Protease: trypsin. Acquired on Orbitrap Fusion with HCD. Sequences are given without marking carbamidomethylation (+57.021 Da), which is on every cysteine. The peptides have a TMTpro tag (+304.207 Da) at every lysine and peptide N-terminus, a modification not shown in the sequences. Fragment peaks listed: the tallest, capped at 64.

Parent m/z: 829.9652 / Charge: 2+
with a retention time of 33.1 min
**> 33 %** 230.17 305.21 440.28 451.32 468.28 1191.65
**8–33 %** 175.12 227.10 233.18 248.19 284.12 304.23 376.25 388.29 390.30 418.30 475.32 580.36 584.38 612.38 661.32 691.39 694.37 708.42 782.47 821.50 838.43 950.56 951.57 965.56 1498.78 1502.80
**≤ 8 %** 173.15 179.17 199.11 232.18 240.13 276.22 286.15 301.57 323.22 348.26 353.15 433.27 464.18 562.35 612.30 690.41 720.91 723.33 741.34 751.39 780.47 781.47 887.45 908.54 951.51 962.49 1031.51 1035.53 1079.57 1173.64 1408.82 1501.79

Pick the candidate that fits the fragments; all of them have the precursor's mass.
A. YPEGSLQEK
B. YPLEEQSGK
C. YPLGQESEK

YPEGSLQEK, listed as A. Matched ions (b and y): 13 for A, 3 for B and 5 for C.

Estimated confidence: almost certain
Annotated peaks: [(199.11, "int PE-CO"), (227.10, "int PE"), (284.12, "int PEG"), (305.21, "cleaved tag"), (440.28, "a1"), (451.32, "y1"), (468.28, "b1"), (562.35, "y2-H2O"), (580.36, "y2"), (612.30, "int PEGSLQ"), (690.41, "y3-H2O"), (691.39, "y3-NH3"), (694.37, "b3"), (708.42, "y3"), (751.39, "b4"), (821.50, "y4"), (838.43, "b5"), (908.54, "y5"), (951.51, "b6"), (965.56, "y6"), (1079.57, "b7"), (1173.64, "y8-H2O"), (1191.65, "y8")]